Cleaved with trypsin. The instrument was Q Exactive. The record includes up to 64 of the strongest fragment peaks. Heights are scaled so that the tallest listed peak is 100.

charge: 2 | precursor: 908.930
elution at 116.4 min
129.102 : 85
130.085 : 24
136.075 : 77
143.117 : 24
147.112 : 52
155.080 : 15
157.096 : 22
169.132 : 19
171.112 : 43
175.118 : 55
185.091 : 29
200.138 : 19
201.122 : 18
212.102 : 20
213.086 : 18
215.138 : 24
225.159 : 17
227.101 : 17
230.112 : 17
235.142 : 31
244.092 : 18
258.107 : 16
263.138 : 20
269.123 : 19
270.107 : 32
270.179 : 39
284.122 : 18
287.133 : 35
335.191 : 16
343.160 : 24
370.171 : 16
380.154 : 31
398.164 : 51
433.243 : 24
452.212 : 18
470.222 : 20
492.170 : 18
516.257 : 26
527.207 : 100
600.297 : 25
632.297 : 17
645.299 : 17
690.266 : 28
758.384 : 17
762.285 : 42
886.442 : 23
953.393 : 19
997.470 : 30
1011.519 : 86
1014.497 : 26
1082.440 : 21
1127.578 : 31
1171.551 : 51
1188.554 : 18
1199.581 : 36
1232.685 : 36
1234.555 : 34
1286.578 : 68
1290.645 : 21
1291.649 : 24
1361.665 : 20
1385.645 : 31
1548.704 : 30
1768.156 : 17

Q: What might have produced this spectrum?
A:
1) [Gln->pyro-Glu]-QGTQEYIQQLETHMK (prob. 99%)

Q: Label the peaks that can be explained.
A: 147.112 y1 | 516.257 y4 | 645.299 y5 | 758.384 y6 | 886.442 y7 | 1014.497 y8 | 1127.578 y9 | 1290.645 y10 | 270.107 b3 | 398.164 b4 | 527.207 b5 | 690.266 b6 | 129.102 y1-H2O | 130.085 y1-NH3 | 997.470 y8-NH3 | 380.154 b4-H2O | 370.171 a4 | 269.123 int GTQ-H2O | 287.133 int GTQ | 136.075 immonium Y | 1291.649 y10 iso1
Another precursor seems to contribute: VAVYVDC[Carbamidomethyl]PAGTLSFYR, charge 2, m/z 909.45; its peaks: 171.112 b2 | 175.118 y1 | 270.179 b3 | 433.243 b4 | 1011.519 y9 | 1171.551 y10 | 1286.578 y11 | 1385.645 y12 | 1548.704 y13